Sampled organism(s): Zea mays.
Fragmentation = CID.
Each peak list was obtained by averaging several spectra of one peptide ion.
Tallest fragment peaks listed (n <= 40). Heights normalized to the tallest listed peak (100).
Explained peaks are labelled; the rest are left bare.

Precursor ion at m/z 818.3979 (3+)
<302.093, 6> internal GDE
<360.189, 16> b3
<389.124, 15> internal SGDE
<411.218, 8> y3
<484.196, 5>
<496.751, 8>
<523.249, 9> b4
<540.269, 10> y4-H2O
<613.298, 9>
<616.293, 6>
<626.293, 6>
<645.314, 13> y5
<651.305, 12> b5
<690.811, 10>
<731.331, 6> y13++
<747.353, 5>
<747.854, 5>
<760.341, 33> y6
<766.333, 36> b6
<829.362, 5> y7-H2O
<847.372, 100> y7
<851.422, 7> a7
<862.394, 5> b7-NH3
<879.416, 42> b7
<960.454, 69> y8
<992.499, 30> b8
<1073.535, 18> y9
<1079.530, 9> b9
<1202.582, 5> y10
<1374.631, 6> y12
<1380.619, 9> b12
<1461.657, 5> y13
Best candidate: M(+15.99)LVYQDLLSGDELLSDSFTYK - 99%
PTMs: oxidation on M1 | Formula: C110H169N23O38S | Bonds covered: 14 of 20 | Protein: Translationally-controlled tumor protein homolog (TCTP, Q8H6A5) | Protein positions: 1-21 | Order not shown by the fragments: M1-V3, G10-D11, S17-F18, T19-K21